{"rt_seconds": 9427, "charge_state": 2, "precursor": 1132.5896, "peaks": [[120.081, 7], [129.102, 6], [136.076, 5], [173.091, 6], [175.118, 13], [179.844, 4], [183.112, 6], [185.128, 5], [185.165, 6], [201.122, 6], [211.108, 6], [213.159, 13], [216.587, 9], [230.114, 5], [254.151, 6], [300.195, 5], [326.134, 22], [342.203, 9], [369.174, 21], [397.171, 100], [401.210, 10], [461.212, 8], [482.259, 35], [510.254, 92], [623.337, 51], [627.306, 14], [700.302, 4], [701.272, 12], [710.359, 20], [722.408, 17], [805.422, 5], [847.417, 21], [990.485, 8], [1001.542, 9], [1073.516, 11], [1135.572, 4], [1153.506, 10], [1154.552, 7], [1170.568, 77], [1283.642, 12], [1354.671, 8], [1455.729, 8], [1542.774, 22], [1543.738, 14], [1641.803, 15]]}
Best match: [-17.0265]-QVDAIIVSTALPPEHPFYQR (secure)
Formula: C105H158N26O30 | Share of listed intensity explained: 78% | Backbone bonds with an ion: 14 of 19 | Protein match: Fructose repressor (Catabolite repressor/activator) (LacI-family transcriptional regulator) (fruR, B4F121) | Species: Proteus mirabilis | Residues the ladder does not order: Q1-V2, P13-E14, P16-Q19
Matched peaks: b_4 = 397.171; b_5 = 510.254; y_9 = 1170.568; b_6 = 623.337; a_5 = 482.259; b_3 = 326.134; y_13 = 1542.774; y_6 = 847.417; a_4 = 369.174; y_5 = 710.359; b_7 = 722.408; y_1 = 175.118; internal IV = 213.159; y_10 = 1283.642; y_8 = 1073.516; y_11 = 1354.671; internal PPEH = 461.212; y_12 = 1455.729; immonium F = 120.081; b_2 = 211.108; a_2 = 183.112; internal IV-CO = 185.165; internal TA = 173.091; internal AI = 185.128; immonium Y = 136.076

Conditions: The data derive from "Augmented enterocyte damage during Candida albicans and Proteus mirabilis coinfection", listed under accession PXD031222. The study's record names Candida albicans and Proteus mirabilis HI4320. The sample: strain: HI4320; medium: KBM cell culture medium; treatment: none (unconditioned medium); time: 5 h. Peptides were produced with trypsin as the protease. Spectrometer: Q Exactive HF.